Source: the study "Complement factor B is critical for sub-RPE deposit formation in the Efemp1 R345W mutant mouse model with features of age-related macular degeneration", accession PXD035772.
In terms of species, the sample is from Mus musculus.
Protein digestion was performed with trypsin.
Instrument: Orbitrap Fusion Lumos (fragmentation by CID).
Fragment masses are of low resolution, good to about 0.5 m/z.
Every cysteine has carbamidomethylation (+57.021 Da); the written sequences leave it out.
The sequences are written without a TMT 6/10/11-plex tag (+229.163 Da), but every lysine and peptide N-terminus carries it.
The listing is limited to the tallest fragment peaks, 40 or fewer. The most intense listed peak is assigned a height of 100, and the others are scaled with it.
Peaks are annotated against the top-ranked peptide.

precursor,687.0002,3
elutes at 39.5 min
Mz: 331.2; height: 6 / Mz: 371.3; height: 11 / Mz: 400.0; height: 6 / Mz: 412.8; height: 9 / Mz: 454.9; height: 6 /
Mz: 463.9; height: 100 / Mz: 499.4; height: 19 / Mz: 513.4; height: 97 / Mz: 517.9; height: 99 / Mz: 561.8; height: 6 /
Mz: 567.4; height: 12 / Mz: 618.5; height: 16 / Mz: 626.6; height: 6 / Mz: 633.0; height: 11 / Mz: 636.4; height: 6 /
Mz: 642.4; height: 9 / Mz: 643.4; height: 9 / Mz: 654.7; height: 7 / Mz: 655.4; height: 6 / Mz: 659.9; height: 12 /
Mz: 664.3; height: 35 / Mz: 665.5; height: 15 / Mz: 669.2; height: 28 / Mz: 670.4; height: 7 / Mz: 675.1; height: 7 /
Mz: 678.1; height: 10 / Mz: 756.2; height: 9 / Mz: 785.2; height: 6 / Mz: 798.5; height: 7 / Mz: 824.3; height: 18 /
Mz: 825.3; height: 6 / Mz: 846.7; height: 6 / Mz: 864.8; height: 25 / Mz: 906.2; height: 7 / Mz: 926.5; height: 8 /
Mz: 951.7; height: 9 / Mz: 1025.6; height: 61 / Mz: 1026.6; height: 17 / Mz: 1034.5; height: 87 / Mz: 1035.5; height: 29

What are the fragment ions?
y6: 664.3
y7 +C: 824.3
y7^2: 412.8
y9 +PL: 1034.5
y9^2: 517.9
b5: 798.5
b5^2: 400.0
b6 +Q: 926.5
b6^2: 463.9
b7 +V: 1025.6
b7^2: 513.4
b8^2 +P: 561.8
b9^2 +L: 618.5
y10^2 or y5: 567.4
y6 isotope: 665.5
y7 isotope: 825.3
b7 isotope: 1026.6
y9 isotope: 1035.5

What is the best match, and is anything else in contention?
1. HSQSEQVPLCPTGM(+15.99)SR | 99%

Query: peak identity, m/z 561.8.
Peak at m/z 561.8, assigned b8^2: the first 8 residues (HSQSEQVP), charge 2+.

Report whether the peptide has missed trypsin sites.
No missed cleavages.

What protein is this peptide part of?
Type IV collagen alpha 6 chain (Col4a6, Q9ESQ1), residues 1473 to 1488.

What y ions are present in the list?
y6, y7 and y9.